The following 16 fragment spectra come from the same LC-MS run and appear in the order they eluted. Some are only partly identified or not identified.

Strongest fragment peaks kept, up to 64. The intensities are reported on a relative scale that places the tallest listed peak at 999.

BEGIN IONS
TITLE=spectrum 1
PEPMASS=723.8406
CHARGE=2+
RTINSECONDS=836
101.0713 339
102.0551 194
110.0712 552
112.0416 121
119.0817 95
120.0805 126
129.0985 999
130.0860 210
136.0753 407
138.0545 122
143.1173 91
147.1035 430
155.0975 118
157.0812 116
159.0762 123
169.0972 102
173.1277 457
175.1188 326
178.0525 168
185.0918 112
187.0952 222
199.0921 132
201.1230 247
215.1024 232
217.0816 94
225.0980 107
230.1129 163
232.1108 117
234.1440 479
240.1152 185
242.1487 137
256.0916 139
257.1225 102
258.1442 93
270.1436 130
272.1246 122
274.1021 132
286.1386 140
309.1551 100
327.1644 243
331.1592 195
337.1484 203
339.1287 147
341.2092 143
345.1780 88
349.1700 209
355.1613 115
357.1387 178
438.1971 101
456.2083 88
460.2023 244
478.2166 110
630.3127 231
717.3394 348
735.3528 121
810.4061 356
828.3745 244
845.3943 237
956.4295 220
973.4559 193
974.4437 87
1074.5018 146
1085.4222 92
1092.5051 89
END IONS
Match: VDGTTQQSGIEN(-nh3)SK - 75%
Interpreted peaks: Imm-Q (101.0713), Imm-E (102.0551), y1-NH3+ (130.0860), b2+ (215.1024), y2+ (234.1440), DGT-H2O internal (256.0916), SGI internal (258.1442), b3+ (272.1246), DGT internal (274.1021), y3+ (331.1592), b4-H2O+ (355.1613), b5-H2O+ (456.2083), y4+ (460.2023), y6+ (630.3127), y7+ (717.3394), y8-NH3+ (828.3745), y8+ (845.3943), y9-NH3+ (956.4295), y9+ (973.4559), y10+ (1074.5018)

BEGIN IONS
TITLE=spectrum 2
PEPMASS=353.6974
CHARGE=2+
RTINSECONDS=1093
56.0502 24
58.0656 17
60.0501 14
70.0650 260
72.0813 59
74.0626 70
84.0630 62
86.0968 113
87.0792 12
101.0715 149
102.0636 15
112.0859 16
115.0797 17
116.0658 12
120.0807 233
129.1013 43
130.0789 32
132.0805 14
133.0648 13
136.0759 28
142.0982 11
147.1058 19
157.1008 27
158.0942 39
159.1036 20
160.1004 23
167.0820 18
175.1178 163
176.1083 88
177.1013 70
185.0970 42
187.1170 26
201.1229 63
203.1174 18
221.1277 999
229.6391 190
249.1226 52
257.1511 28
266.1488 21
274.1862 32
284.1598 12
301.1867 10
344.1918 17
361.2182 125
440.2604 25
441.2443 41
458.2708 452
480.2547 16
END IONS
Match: unknown

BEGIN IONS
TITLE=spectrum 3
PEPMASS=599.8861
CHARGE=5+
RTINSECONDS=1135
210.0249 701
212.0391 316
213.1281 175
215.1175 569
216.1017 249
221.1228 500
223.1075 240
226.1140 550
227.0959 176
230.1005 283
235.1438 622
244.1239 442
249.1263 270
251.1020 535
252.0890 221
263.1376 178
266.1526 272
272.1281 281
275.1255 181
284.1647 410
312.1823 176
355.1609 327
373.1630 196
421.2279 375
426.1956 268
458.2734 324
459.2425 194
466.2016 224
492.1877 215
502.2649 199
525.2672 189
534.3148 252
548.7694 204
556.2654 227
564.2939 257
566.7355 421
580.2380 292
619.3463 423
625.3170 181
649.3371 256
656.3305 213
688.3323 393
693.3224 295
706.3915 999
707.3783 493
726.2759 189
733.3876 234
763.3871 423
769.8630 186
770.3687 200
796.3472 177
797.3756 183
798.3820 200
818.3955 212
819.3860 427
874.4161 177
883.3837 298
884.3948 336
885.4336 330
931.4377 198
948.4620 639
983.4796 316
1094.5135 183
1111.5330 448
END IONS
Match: NSSYVHGGVDASGKPQEAVYGQNDIHHK via the M+1 peak - 65%; else N(deam)SSYVHGGVDASGKPQEAVYGQNDIHHK - 20%
Protein match: Ras GTPase-activating protein-binding protein 2 (G3bp2, P97379)
Residues: 37-64
Organism: Mus musculus
Interpreted peaks (top candidate): PQE internal (355.1609), b7++ (373.1630), y3+ (421.2279), PQEA internal (426.1956), PQEAV internal (525.2672), y4+ (534.3148), y9++ (556.2654), y5+ (649.3371), PQEAVY internal (688.3323), y6+ (763.3871), y13++ (769.8630), y13++ 13C (770.3687), y14++ (818.3955), y7-NH3+ (874.4161), b9-NH3+ (884.3948), y8-NH3+ (931.4377), y8+ (948.4620), y9-NH3+ (1094.5135), y9+ (1111.5330)

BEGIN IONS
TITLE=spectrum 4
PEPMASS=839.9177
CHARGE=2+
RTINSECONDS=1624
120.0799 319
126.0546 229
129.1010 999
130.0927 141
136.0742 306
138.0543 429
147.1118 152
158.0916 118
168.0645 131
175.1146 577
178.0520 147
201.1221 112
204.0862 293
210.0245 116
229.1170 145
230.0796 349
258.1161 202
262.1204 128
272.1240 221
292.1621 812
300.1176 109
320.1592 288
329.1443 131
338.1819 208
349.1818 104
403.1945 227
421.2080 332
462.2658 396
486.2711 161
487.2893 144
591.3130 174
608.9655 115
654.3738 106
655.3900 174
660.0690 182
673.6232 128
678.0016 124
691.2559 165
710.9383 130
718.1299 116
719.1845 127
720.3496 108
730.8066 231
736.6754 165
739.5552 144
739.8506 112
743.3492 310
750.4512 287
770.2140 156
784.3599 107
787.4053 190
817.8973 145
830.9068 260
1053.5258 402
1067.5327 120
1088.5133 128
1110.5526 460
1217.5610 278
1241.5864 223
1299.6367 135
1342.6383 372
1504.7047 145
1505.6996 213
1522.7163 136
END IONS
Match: (cam)-VYTMGPPREELSSR - 85%
Modified residues: carbamidomethylation on the N-terminus
Share of listed intensity explained: 46%
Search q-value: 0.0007
Interpreted peaks: a1+ (129.1010), Imm-Y (136.0742), y1-NH3+ (158.0916), LS internal (201.1221), a2+ (292.1621), b2+ (320.1592), y3+ (349.1818), b3-H2O+ (403.1945), b3+ (421.2080), y4+ (462.2658), y5+ (591.3130), y6+ (720.3496), precursor-H2O++ (830.9068), y9-NH3+ (1053.5258), b9+ (1088.5133), y10-NH3+ (1110.5526), b10+ (1217.5610), y11-NH3+ (1241.5864), y12-NH3+ (1342.6383), b13+ (1504.7047), y13-NH3+ (1505.6996), y13+ (1522.7163)

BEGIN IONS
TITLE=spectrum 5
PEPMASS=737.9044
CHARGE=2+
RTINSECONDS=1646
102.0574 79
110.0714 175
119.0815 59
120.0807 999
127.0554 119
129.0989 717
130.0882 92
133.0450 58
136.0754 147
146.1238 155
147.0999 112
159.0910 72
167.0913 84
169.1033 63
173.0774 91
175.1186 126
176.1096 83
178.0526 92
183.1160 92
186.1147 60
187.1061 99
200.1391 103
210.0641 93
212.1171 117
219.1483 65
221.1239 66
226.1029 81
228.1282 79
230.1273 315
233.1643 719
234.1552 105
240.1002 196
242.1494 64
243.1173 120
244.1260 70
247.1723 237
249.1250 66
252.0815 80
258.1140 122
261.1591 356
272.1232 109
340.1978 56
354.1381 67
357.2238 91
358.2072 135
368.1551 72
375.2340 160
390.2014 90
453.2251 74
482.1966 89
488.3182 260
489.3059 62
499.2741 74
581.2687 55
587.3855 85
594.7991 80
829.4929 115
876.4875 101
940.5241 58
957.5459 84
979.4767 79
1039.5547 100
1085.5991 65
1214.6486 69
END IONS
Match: FLEQQNKALAAEL - 50%
Interpreted peaks: Imm-F (120.0807), a2+ (233.1643), b2+ (261.1591), AAE internal (272.1232), b3+ (390.2014), y8+ (829.4929), y9-NH3+ (940.5241), y9+ (957.5459), y10+ (1085.5991), b11+ (1214.6486)

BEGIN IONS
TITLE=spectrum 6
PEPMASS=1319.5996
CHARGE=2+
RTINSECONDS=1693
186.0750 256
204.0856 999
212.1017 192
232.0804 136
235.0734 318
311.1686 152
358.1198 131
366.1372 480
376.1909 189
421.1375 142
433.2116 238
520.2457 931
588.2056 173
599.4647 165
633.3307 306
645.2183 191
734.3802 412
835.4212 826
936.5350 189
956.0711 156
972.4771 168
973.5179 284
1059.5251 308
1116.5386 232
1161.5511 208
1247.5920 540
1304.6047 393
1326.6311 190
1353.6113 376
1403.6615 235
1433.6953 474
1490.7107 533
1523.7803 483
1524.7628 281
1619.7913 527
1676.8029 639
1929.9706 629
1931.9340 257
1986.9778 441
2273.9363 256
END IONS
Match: not identified

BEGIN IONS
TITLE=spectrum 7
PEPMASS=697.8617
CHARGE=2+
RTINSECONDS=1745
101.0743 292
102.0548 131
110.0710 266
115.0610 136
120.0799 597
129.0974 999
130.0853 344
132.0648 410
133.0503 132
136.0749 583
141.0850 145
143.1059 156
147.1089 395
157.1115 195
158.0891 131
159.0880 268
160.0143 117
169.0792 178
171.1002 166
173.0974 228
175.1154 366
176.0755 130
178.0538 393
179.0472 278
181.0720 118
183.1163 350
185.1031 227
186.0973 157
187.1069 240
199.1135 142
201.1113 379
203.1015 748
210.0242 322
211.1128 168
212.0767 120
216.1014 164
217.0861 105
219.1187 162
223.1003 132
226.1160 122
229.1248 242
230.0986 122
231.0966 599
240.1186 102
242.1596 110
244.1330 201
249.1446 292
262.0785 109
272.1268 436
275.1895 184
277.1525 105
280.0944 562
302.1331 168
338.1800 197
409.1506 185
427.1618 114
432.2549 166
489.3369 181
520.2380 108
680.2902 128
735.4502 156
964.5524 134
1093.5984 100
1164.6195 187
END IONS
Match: (ac)-TSAENDFVTIKK - 30%
Interpreted peaks: Imm-E (102.0548), Imm-F (120.0799), y1-NH3+ (130.0853), a2+ (203.1015), b2+ (231.0966), b3+ (302.1331), y4+ (489.3369), y10+ (1164.6195)

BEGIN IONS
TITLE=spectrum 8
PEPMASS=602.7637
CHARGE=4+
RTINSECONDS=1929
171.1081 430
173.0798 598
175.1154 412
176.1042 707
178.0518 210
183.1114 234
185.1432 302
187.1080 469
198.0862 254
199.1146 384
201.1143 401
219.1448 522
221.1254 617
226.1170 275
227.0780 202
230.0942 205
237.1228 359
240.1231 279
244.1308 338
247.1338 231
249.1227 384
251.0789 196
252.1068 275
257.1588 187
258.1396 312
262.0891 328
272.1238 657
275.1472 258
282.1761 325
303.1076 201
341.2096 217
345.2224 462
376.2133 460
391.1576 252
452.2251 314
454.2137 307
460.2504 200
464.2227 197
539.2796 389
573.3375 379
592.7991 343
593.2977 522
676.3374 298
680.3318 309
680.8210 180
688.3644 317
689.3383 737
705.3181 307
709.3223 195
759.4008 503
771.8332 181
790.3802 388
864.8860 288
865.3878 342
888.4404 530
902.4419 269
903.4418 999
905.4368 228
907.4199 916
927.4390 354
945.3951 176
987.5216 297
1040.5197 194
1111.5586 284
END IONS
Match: GDVFTC(cam)SVMHEAFHNHYTQK - 40%
Interpreted peaks: y5+++ (226.1170), a3+ (244.1308), y2-H2O+ (257.1588), b3+ (272.1238), y3+ (376.2133), y7++ (464.2227), y4+ (539.2796), y5+ (676.3374), y6+ (790.3802), y7+ (927.4390)

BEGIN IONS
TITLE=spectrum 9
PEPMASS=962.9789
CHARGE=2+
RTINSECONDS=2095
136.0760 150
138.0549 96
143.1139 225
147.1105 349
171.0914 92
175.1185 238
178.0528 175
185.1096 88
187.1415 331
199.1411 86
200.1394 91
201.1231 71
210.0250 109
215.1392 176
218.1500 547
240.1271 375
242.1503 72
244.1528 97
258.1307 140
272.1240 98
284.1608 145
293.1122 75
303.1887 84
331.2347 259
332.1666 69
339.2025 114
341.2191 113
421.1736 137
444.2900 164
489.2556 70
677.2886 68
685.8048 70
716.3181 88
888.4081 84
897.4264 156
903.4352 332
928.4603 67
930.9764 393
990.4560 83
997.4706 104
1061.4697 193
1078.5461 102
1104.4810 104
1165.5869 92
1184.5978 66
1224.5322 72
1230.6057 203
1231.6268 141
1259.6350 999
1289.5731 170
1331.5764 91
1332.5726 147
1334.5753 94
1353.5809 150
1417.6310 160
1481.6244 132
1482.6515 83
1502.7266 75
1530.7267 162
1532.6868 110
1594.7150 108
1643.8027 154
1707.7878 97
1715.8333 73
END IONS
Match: TLND(cam)M(ox)RQEYEQLIAK - 35%; else TLNDM(ox)RQE(cam)YEQLIAK - 35%
The doubt is over which residue is modified.
Interpreted peaks (top candidate): Imm-Y (136.0760), y1+ (147.1105), a2+ (187.1415), y2-H2O+ (200.1394), y2-NH3+ (201.1231), b2+ (215.1392), y2+ (218.1500), y3+ (331.2347), QEY internal (421.1736), b10++ (677.2886), precursor-CH4SO++ (930.9764), b8-CH4SO+ (997.4706), b8+ (1061.4697), b9+ (1224.5322), b10-CH4SO+ (1289.5731), b10+ (1353.5809), b11-CH4SO+ (1417.6310), b11+ (1481.6244), b12-CH4SO+ (1530.7267), b12+ (1594.7150), b13-CH4SO+ (1643.8027), b13+ (1707.7878)

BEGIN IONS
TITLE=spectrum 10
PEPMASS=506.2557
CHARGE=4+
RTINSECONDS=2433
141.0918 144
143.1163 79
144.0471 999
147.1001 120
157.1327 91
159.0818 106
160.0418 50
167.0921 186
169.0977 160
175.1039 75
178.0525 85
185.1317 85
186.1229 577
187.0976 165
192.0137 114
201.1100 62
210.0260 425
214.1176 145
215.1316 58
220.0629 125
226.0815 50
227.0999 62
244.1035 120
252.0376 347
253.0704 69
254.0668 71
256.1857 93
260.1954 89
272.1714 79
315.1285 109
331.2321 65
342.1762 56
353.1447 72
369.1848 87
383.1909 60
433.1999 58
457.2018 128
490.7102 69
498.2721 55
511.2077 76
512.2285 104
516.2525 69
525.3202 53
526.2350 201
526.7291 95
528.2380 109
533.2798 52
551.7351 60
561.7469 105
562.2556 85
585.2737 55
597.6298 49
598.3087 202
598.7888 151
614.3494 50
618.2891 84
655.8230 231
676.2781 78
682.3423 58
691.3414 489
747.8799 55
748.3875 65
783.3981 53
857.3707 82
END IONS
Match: NVQDAIADAEQRGEH(cam)ALK - 50%; else NVQDAIADAEQRGE(cam)HALK - 20%
The doubt is over which residue is modified.
Interpreted peaks (top candidate): a2+ (186.1229), b2+ (214.1176), y2+ (260.1954), QDA internal (315.1285), y3+ (331.2321), b3+ (342.1762), b4+ (457.2018), y8++ (498.2721), b5-NH3+ (511.2077), b5+ (528.2380), y10++ (598.3087), y11++ (655.8230), y12-H2O++ (682.3423), y12++ (691.3414), y13++ (747.8799), y13++ 13C (748.3875), y14++ (783.3981)

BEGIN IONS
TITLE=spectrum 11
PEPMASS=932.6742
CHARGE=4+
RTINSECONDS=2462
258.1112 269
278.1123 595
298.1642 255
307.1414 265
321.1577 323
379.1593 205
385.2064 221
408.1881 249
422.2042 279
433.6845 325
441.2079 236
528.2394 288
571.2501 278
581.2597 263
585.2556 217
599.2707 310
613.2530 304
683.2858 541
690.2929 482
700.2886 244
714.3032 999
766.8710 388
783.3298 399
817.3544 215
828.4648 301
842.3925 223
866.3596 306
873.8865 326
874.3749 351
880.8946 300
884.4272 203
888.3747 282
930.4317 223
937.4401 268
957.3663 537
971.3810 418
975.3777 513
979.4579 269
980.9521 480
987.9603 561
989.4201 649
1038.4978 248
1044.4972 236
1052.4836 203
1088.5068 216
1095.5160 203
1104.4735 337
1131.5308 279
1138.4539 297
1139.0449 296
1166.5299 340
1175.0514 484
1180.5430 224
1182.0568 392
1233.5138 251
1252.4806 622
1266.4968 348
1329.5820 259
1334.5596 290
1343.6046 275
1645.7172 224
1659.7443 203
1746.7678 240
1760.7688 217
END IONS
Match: TPQNSADC(cam)TYNLSSTLTLTSTQYNSHK(me)EYTC(cam)K - 55%; else TPQNSADC(cam)TYNLSSTLTLTSTQYNSHKE(me)YTC(cam)K - 5%
The doubt is over which residue is modified.
Interpreted peaks (top candidate): y2+ (307.1414), TYN internal (379.1593), y3+ (408.1881), b4+ (441.2079), b5+ (528.2394), y4+ (571.2501), b6-H2O+ (581.2597), b6+ (599.2707), PQNSAD internal (613.2530), y5+ (700.2886), b7+ (714.3032), y6+ (842.3925), y14++ (880.8946), y15++ (937.4401), b9-H2O+ (957.3663), b9+ (975.3777), y7+ (979.4579), y16++ (987.9603), y17++ (1044.4972), b10+ (1138.4539), y9+ (1180.5430), y20++ (1182.0568), b11+ (1252.4806), y10+ (1343.6046), y13+ (1659.7443), y14+ (1760.7688)

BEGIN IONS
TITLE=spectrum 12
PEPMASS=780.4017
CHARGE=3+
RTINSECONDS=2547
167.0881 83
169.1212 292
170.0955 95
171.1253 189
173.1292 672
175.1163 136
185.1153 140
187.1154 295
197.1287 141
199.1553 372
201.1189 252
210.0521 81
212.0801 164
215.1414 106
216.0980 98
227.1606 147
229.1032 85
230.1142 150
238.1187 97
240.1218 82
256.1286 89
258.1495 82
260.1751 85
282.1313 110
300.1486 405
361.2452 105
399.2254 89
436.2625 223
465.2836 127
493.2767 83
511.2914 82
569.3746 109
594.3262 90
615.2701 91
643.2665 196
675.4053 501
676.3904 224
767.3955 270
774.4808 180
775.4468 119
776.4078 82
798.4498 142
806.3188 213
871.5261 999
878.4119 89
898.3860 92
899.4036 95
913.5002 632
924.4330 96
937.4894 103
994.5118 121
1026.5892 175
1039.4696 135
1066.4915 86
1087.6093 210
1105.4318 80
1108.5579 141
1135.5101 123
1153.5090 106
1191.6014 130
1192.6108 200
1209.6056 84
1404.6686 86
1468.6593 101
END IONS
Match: ADIVM(ox)TQTPASVSEPVGGTVTIK and a sodium ion in place of a proton (+21.982 Da), position not fixed by the fragments - 40%
Interpreted peaks: GGT internal (216.0980), PAS-H2O internal (238.1187), PAS internal (256.1286), y3+ (361.2452), y9++ (436.2625), PVGGTV internal (511.2914), y7+ (675.4053), y8+ (774.4808), y9+ (871.5261), b8+ (898.3860), b10+ (1066.4915), y11+ (1087.6093), b11-H2O+ (1135.5101), b11+ (1153.5090), b14-CH4SO+ (1404.6686), b14+ (1468.6593)

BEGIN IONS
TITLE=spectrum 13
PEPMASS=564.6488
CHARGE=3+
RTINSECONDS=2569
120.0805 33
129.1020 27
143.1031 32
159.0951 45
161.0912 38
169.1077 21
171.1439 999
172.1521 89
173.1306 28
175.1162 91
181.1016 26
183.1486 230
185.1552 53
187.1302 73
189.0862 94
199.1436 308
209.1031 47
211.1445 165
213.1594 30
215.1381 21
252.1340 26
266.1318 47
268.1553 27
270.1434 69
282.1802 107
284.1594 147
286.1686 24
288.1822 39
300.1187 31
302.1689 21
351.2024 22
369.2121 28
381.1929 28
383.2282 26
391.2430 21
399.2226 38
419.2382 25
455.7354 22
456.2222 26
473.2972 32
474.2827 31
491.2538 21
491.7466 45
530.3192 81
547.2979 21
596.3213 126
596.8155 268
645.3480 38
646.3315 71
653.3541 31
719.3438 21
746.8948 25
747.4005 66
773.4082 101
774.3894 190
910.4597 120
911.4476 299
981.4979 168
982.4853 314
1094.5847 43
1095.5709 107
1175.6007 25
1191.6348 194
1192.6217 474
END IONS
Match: no confident match

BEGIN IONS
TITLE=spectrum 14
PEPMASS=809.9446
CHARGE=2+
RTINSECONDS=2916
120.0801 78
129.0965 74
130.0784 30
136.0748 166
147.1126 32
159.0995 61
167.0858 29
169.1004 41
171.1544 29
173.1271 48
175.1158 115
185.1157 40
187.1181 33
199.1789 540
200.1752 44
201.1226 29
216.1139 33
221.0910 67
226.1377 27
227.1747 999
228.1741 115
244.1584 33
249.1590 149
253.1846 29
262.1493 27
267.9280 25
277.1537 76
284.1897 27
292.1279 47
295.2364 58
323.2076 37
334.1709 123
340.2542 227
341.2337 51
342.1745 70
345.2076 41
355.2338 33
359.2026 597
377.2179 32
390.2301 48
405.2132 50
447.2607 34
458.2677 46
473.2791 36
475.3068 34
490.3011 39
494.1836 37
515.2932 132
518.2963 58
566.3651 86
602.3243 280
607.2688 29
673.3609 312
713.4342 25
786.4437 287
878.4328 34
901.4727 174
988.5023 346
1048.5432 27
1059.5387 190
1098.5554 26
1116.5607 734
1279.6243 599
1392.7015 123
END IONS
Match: LLIYGASDLASGVPSR - 75%
Interpreted peaks: Imm-Y (136.0748), y1+ (175.1158), a2+ (199.1789), YG internal (221.0910), b2+ (227.1747), IY-CO internal (249.1590), y2+ (262.1493), IY internal (277.1537), YGA internal (292.1279), b3+ (340.2542), y3-NH3+ (342.1745), y3+ (359.2026), IYGA internal (405.2132), LIYG internal (447.2607), y4+ (458.2677), y5+ (515.2932), y6+ (602.3243), y7+ (673.3609), y8+ (786.4437), y9+ (901.4727), y10+ (988.5023), y11+ (1059.5387), y12-H2O+ (1098.5554), y12+ (1116.5607), y13+ (1279.6243), y14+ (1392.7015)

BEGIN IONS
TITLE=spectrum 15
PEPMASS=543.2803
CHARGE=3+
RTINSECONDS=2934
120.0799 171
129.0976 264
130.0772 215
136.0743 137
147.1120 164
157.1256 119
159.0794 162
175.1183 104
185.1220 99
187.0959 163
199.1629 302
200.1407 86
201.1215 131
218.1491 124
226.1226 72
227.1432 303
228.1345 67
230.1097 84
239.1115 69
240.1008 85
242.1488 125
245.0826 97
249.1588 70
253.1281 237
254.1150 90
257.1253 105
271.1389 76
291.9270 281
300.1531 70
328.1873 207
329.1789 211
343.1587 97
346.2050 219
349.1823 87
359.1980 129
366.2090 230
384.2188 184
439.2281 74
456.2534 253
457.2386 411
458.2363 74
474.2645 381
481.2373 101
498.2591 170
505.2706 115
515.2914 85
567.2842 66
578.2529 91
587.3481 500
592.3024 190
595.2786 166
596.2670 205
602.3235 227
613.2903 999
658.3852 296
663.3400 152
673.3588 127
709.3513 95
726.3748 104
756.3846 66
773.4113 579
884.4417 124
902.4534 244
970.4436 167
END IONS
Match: (fo)-NKLNDLEDALQQAK - 90%
Modified residues: formylation on the N-terminus
Share of listed intensity explained: 62%
Protein match: Keratin, type II cytoskeletal 1 (KRT1, P04264)
Residues: 442-455
Organism: Homo sapiens
Interpreted peaks: b2++ (136.0743), y1+ (147.1120), y2-NH3+ (201.1215), y2+ (218.1491), LN internal (228.1345), LQ internal (242.1488), b2-H2O+ (253.1281), b2-NH3+ (254.1150), QQ internal (257.1253), b2+ (271.1389), DAL internal (300.1531), y3-NH3+ (329.1789), LND internal (343.1587), y3+ (346.2050), b3-H2O+ (366.2090), b3+ (384.2188), y4-H2O+ (456.2534), y4-NH3+ (457.2386), y4+ (474.2645), b4-NH3+ (481.2373), b4+ (498.2591), y5+ (587.3481), b5-H2O+ (595.2786), b5-NH3+ (596.2670), b5+ (613.2903), y6+ (658.3852), b6-NH3+ (709.3513), b6+ (726.3748), y7-NH3+ (756.3846), y7+ (773.4113), y8-H2O+ (884.4417), y8+ (902.4534), b8+ (970.4436)

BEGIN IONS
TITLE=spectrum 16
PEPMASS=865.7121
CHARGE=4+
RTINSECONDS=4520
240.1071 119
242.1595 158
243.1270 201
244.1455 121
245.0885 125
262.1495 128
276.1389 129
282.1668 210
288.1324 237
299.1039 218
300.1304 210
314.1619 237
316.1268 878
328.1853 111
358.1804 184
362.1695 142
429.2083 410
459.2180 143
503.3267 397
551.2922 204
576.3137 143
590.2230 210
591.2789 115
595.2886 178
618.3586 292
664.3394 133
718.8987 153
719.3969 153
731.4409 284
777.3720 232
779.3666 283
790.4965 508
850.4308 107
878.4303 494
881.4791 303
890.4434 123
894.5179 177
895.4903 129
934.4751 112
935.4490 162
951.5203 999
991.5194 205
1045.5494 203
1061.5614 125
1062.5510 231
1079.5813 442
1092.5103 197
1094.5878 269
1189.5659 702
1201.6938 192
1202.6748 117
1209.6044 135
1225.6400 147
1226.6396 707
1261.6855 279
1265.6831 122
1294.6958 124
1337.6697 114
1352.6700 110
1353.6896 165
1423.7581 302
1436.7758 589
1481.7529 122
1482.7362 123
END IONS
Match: WELLQQMNVGTRPINLEPIFQGYIDSLKR via the M+1 peak - 70%; else WELLQ(deam)QMNVGTRPINLEPIFQGYIDSLKR - 5%; else WELLQQ(deam)MNVGTRPINLEPIFQGYIDSLKR - 5%
Protein match: Keratin, type II cytoskeletal 2 epidermal (KRT2, P35908)
Residues: 210-238
Organism: Homo sapiens
Interpreted peaks (top candidate): a2+ (288.1324), b2+ (316.1268), b3+ (429.2083), y4+ (503.3267), y5+ (618.3586), y12++ (718.8987), y12++ 13C (719.3969), y6+ (731.4409), y7+ (894.5179), y8-NH3+ (934.4751), y8+ (951.5203), y9-H2O+ (1061.5614), y9-NH3+ (1062.5510), y9+ (1079.5813), y10-NH3+ (1209.6044), y10+ (1226.6396), y22++ (1265.6831), y12+ (1436.7758)

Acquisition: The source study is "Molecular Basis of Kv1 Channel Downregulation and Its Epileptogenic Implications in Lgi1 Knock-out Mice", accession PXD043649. Derived from Mus musculus. The sample: extract: anti-Kv1.2 immunoprecipitate (CHAPS-solubilised). Digestion of the proteins employed trypsin. The data come from Q Exactive.